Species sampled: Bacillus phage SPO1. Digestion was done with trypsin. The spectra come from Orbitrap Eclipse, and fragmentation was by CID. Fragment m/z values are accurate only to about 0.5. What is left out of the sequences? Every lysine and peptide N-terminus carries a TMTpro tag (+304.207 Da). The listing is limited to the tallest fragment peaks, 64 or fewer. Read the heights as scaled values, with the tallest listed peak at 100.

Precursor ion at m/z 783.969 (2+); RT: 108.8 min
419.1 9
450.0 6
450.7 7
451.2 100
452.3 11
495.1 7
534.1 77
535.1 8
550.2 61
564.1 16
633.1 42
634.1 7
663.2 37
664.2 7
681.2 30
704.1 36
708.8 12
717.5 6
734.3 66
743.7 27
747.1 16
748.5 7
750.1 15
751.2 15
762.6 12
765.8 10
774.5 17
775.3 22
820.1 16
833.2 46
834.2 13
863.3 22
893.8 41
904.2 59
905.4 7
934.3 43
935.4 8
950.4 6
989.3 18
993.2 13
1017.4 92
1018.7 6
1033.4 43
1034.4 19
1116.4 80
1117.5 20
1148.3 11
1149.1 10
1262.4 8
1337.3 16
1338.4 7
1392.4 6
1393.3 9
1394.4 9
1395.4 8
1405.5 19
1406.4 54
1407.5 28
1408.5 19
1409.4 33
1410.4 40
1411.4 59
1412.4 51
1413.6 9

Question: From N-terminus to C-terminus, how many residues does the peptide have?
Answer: 9 residues in total.

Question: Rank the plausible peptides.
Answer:
* NDVAEALVK: near certain, 99%

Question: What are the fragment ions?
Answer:
- 451.2: y1
- 550.2: y2
- 663.2: y3
- 734.3: y4
- 863.3: y5
- 934.3: y6
- 1033.4: y7
- 1148.3: y8
- 419.1: b1
- 534.1: b2
- 633.1: b3
- 704.1: b4
- 833.2: b5
- 904.2: b6
- 1017.4: b7
- 1116.4: b8
- 452.3: y1 M+1
- 535.1: b2 M+1
- 634.1: b3 M+1
- 664.2: y3 M+1
- 834.2: b5 M+1
- 905.4: b6 M+1
- 935.4: y6 M+1
- 1034.4: y7 M+1
- 1117.5: b8 M+1

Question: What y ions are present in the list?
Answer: y1, y2, y3, y4, y5, y6, y7 and y8.